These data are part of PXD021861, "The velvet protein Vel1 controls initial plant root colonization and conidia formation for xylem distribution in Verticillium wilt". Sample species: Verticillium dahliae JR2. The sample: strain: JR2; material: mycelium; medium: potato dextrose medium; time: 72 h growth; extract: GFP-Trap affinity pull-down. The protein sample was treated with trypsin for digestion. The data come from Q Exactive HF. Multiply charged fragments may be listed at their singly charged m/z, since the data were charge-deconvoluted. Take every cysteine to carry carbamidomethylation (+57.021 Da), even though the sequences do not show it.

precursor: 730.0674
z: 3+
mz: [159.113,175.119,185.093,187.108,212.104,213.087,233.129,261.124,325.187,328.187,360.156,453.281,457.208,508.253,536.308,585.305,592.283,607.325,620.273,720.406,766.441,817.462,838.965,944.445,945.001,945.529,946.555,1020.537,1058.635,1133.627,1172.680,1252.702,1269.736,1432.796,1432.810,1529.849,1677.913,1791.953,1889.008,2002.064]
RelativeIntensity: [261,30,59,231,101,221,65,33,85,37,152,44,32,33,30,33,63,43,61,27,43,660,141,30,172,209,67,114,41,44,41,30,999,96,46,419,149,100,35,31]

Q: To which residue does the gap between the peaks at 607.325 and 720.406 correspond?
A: The gap is 113.081, which matches leucine or isoleucine (L/I), residue mass 113.084.

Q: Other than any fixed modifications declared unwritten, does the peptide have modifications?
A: Nope.

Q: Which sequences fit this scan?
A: SVLPDFPYPNIKPLVTMTR
Estimated confidence: secure

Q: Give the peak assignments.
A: 175.119 y1+, 508.253 y4+, 607.325 y5+, 720.406 y6+, 817.462 y7+, 1058.635 y9+, 1172.680 y10+, 1269.736 y11+, 1432.796 y12+, 1529.849 y13+, 838.965 y14++, 1791.953 y15+, 1889.008 y16+, 945.001 y16++, 2002.064 y17+, 187.108 b2+, 1252.702 y11-NH3+, 159.113 a2+, 185.093 int PD-CO, 212.104 int PN, 213.087 int PD, 233.129 int PY-CO, 261.124 int PY, 325.187 int PNI, 360.156 int PDF, 453.281 int PNIK, 457.208 int PDFP, 585.305 int PYPNI, 620.273 int PDFPY

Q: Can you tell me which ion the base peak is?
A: m/z 1269.736 represents y11+, namely the last 11 residues (PNIKPLVTMTR), charge 1+.

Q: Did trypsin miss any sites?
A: Missed sites: 0.

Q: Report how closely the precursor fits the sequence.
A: Error +1.9 ppm vs. calculated m/z 730.0660.

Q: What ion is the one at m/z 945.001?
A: The signal at m/z 945.001 corresponds to y16++, namely the last 16 residues (PDFPYPNIKPLVTMTR), charge 2+.